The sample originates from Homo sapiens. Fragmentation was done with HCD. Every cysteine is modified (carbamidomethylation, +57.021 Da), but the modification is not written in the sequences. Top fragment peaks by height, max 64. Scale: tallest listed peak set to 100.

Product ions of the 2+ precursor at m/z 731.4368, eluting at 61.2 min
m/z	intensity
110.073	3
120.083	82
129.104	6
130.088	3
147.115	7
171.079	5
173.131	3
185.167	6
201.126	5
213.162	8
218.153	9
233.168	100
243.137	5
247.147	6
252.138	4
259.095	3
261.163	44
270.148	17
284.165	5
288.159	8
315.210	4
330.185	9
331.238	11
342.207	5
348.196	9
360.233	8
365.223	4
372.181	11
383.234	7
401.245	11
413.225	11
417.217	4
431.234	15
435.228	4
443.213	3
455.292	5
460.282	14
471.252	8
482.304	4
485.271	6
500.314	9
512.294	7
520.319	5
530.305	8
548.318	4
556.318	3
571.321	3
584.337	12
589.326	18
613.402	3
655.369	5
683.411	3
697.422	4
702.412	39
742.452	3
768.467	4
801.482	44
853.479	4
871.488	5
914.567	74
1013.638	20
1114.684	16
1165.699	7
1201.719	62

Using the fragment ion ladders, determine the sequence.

The precursor is at m/z 731.4368, its charge is 2+, and its neutral mass is 1460.859 Da.

y-ion series, C-terminus onward, starting at 19.018 (water plus a proton):
y1 147.115: +128.097 = K
y2 218.153: +71.038 = A
y3 331.238: +113.085 = L/I
y4 460.282: +129.044 = E
y5 589.326: +129.044 = E
y6 702.412: +113.086 = L/I
y7 801.482: +99.070 = V
y8 914.567: +113.085 = L/I
y9 1013.638: +99.071 = V
y10 1114.684: +101.046 = T
y11 1201.719: +87.035 = S
Last y -> MH+ (whole peptide): 260.15 = possibly F + L/I (order not shown)

b series, reading in from the N-terminus, initial value a proton (1.007):
b2 261.163: +260.156 = possibly F + L/I (order not shown)
b3 348.196: +87.033 = S
b5 548.318: +200.122 = possibly L/I + S, or T + V (order not shown)

Putting the steps together: {260.156}STVLVLEELAK. This is not a full sequence. Read L as L or I.

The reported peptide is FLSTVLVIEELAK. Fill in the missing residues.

260.156 = FL (calculated 260.152)
Its calculated mass is 1460.849 Da, and the precursor gives 1460.859.

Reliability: confident
Annotation:
233.168: a_2
120.083: imm(F)
914.567: y_8
1201.719: y_11
801.482: y_7
261.163: b_2
702.412: y_6
1013.638: y_9
589.326: y_5
270.148: int(STV-H2O)
1114.684: y_10
431.234: b_4-H2O
460.282: y_4
372.181: int(IEE)
331.238: y_3
401.245: y_7(2+)
330.185: b_3-H2O
348.196: b_3
218.153: y_2
288.159: int(STV)
530.305: b_5-H2O
213.162: int(VL)
471.252: int(VIEE)
147.115: y_1
129.104: y_1-H2O
185.167: int(VL-CO)
201.126: y_2-NH3
520.319: a_5
243.137: int(IE)
342.207: int(VIE)
455.292: int(LVIE)
548.318: b_5
259.095: int(EE)
130.088: y_1-NH3
742.452: b_7-H2O
571.321: y_5-H2O